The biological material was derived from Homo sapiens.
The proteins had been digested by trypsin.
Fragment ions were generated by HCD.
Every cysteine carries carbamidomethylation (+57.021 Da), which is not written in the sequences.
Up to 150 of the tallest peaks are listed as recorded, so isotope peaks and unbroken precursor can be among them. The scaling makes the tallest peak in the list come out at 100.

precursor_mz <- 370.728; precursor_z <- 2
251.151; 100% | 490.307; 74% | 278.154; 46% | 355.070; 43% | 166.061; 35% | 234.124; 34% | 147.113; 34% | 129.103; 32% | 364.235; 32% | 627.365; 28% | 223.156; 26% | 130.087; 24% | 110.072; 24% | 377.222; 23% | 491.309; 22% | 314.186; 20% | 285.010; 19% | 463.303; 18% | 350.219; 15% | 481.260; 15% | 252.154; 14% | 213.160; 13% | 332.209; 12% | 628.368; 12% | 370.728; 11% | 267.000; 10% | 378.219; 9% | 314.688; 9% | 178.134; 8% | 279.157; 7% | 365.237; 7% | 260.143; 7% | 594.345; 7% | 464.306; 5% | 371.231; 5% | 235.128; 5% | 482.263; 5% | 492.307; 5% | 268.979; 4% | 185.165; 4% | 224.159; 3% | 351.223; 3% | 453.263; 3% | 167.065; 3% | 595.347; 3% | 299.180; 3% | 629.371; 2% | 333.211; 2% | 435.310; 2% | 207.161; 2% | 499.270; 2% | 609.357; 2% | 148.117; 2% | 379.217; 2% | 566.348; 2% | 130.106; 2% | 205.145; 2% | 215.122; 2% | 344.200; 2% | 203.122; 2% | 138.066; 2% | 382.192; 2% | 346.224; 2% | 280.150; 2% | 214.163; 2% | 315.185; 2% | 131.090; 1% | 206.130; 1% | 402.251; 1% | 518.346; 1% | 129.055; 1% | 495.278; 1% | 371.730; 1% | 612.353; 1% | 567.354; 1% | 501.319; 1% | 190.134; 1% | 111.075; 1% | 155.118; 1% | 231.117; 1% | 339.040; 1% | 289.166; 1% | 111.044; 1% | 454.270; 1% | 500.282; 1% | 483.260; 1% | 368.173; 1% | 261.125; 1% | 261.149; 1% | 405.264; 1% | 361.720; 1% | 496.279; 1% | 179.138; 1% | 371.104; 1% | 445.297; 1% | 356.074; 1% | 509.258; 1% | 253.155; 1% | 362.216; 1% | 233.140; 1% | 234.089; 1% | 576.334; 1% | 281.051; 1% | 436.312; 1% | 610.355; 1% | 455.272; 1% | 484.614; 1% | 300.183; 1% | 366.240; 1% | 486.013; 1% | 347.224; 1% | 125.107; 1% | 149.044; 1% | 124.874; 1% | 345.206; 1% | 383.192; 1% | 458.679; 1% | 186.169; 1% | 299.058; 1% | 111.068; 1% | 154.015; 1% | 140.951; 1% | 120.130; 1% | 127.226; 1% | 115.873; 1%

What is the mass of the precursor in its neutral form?
First m/z − 1.00728, then × 2: 739.441 Da.

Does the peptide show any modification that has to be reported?
No, none.

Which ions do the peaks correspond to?
* 147.113 = y1 +K
* 278.154 = y2 +M
* 377.222 = y3 +V
* 490.307 = y4 +I
* 627.365 = y5 +H
* 314.186 = y5^2
* 251.151 = b2 +IH
* 364.235 = b3 +I
* 463.303 = b4 +V
* 594.345 = b5 +M
* 129.103 = y1-H2O
* 130.087 = y1-NH3
* 260.143 = y2-H2O
* 261.125 = y2-NH3
* 233.140 = b2-H2O
* 346.224 = b3-H2O
* 445.297 = b4-H2O
* 576.334 = b5-H2O
* 223.156 = a2
* 435.310 = a4
* 566.348 = a5
* 361.720 = precursor-H2O^2
* 362.216 = precursor-NH3^2
* 370.728 = precursor^2
* 185.165 = internal-IV-CO
* 203.122 = internal-VM-CO
* 213.160 = internal-IV
* 231.117 = internal-VM
* 344.200 = internal-IVM
* 350.219 = internal-HIV
* 481.260 = internal-HIVM
* 110.072 = imm(H)
* 111.075 = imm(H) iso1
* 130.106 = y1-H2O iso1
* 131.090 = y1-NH3 iso1
* 148.117 = y1 iso1
* 186.169 = internal-IV-CO iso1
* 214.163 = internal-IV iso1
* 224.159 = a2 iso1
* 252.154 = b2 iso1
* 253.155 = b2 iso2
* 261.149 = y2-H2O iso1
* 279.157 = y2 iso1
* 314.688 = y5^2 iso1
* 345.206 = internal-IVM iso1
* 351.223 = internal-HIV iso1
* 365.237 = b3 iso1
* 366.240 = b3 iso2
* 371.231 = precursor^2 iso1
* 371.730 = precursor^2 iso2
* 436.312 = a4 iso1
* 464.306 = b4 iso1
* 482.263 = internal-HIVM iso1
* 491.309 = y4 iso1
* 567.354 = a5 iso1
* 595.347 = b5 iso1
* 628.368 = y5 iso1
* 629.371 = y5 iso2

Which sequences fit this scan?
1. IHIVMK (0.99)

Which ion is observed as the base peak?
The peak at m/z 251.151 is assigned to b2, which represents the first 2 residues (IH), charge 1+.

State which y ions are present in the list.
y1, y2, y3, y4 and y5.